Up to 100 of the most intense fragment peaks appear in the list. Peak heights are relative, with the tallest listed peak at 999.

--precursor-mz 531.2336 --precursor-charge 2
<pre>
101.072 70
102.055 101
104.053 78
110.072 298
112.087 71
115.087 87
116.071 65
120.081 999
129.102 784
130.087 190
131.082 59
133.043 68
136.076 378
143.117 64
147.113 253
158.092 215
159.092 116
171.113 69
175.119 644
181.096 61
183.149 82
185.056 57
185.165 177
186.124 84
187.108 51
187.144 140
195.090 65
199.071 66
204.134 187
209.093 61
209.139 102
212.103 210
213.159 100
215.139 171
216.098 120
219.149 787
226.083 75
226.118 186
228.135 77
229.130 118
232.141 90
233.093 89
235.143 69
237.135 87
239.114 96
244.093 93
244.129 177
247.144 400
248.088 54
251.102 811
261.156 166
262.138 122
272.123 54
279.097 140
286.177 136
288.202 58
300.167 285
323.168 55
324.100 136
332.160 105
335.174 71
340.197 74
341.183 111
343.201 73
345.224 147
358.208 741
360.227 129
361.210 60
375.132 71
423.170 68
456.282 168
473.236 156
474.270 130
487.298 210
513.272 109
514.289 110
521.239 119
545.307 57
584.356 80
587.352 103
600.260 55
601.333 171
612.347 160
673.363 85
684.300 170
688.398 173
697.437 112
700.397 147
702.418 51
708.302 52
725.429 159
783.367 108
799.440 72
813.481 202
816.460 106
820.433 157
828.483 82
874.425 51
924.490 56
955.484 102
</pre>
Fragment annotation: 147.11 -> y1; 262.14 -> y2; 361.21 -> y3; 521.24 -> y4; 684.30 -> y5; 783.37 -> y6; 279.10 -> b2; 129.10 -> y1-H2O; 130.09 -> y1-NH3; 244.13 -> y2-H2O; 343.20 -> y3-H2O; 251.10 -> a2; 133.04 -> imm(C(cam)); 136.08 -> imm(Y)
Assignment: DYVYC(cam)VDK
ID confidence: almost certain
Runners-up: n/a
Formula: C47H68N10O16S; Calculated mass: 1060.4535 Da; Matched intensity: 22%; Bonds covered: 6 of 7; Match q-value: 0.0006; Species: Neurospora crassa; Neutral mass: 1060.453 Da

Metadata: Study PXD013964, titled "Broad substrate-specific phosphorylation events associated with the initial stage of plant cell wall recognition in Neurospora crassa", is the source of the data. This one is from Neurospora crassa. Sample conditions: strain: FGSC 2489; genotype: wild type; medium: Vogel's salts, pre-grown on 2% sucrose; treatment: glucomannodextrins; dose: 2 mM; time: 2 minute. Digestion protease: trypsin. MS instrument: Q Exactive.